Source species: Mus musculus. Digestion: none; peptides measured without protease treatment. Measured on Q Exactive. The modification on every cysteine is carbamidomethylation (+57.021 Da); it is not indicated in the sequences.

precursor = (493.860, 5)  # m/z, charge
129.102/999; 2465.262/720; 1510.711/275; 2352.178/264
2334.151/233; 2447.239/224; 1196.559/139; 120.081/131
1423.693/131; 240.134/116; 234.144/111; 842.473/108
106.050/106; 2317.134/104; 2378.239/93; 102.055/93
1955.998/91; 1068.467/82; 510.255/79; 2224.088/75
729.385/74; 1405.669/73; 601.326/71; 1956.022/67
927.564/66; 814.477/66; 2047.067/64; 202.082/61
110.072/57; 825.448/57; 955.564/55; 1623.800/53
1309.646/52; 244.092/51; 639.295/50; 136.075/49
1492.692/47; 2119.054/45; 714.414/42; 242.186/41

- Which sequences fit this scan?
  {"IKKTQDQISNIKYHEEFEKS": 0.99}

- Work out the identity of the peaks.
  parent at 2465.262 | y12 at 1510.711 | y19 at 2352.178 | y19-H2O at 2334.151 | y9 at 1196.559 | imm. F at 120.081 | y11 at 1423.693 | y2 at 234.144 | b7 at 842.473 | y1 at 106.050 | imm. E at 102.055 | y8 at 1068.467 | y4 at 510.255 | y18 at 2224.088 | y11-H2O at 1405.669 | b16 at 1956.022 | a8 at 927.564 | a7 at 814.477 | SN internal at 202.082 | imm. H at 110.072 | b7-NH3 at 825.448 | b8 at 955.564 | y13 at 1623.800 | y10 at 1309.646 | QD internal at 244.092 | y5 at 639.295 | imm. Y at 136.075 | y12-H2O at 1492.692 | b6 at 714.414 | b2 at 242.186

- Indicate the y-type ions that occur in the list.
  y1, y2, y4, y5, y8, y9, y10, y11, y12, y13, y18 and y19.

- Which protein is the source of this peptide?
  LIM and SH3 domain protein 1 (Lasp1, Q61792), residues 110 to 129.

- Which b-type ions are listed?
  b2, b6, b7, b8 and b16.